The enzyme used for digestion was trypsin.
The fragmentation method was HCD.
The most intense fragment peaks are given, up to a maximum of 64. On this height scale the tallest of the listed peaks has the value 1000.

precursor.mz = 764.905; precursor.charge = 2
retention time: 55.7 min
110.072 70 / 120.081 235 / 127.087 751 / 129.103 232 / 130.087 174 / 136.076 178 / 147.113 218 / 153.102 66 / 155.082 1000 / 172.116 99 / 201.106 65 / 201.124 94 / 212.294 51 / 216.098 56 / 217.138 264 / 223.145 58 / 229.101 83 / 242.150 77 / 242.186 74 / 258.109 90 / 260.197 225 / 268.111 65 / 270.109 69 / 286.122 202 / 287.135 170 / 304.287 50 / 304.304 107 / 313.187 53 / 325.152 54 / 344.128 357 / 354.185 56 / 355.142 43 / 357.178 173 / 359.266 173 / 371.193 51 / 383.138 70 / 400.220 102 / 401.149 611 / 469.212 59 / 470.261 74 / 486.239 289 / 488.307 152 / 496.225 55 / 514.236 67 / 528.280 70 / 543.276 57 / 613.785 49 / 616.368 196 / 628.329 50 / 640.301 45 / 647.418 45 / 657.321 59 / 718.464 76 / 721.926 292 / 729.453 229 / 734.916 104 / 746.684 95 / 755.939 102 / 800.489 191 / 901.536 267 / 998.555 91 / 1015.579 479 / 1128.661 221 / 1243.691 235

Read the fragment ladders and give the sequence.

The 2+ precursor ion, m/z 764.905, has neutral mass 1527.795 Da.

The y-ion series, read from the C-terminus, with a start of 19.018 (water plus a proton):
y1 147.113: +128.095 = K
y2 260.197: +113.084 = L/I
y3 359.266: +99.069 = V
y4 488.307: +129.041 = E
y5 616.368: +128.061 = Q
y6 729.453: +113.085 = L/I
y7 800.489: +71.036 = A
y8 901.536: +101.047 = T
y9 1015.579: +114.043 = N
y10 1128.661: +113.082 = L/I
y11 1243.691: +115.030 = D
MH+ - last y ion: 285.11 = an unassigned stretch

b series, reading in from the N-terminus, initial value a proton (1.007):
b2 155.082: +154.075 = a gap that fits G + P (order open)
b3 286.122: +131.040 = M
b4 401.149: +115.027 = D
b5 514.236: +113.087 = L/I

So far the sequence reads {154.075}MDLNTALQEVLK, with masses in place of the unread parts. Leu and Ile weigh the same, so both are written L.

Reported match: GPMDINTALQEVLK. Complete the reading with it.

154.075 = GP (calculated 154.074)
Calculated mass 1527.797 Da; observed 1527.795 Da.

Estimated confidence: 99%
Fragment matches: b2 155.082 | a2 127.087 | b4 401.149 | y9 1015.579 | internal-PMD 344.128 | a5 486.239 | y8 901.536 | y11 1243.691 | y1-H2O 129.103 | y6 729.453 | y2 260.197 | y10 1128.661 | y1 147.113 | b3 286.122 | y5 616.368 | y7 800.489 | y1-NH3 130.087 | y3 359.266 | internal-QEV 357.178 | internal-NTA 287.135 | y4 488.307 | internal-INTA 400.220 | y9-NH3 998.555 | internal-QE 258.109 | internal-PM 229.101 | internal-LQ 242.150 | internal-LQEV 470.261 | y2-H2O 242.186 | b4-H2O 383.138 | b5 514.236 | internal-PM-CO 201.106 | b3-H2O 268.111 | internal-NT 216.098 | b5-H2O 496.225 | internal-ALQ 313.187 | internal-LQE 371.193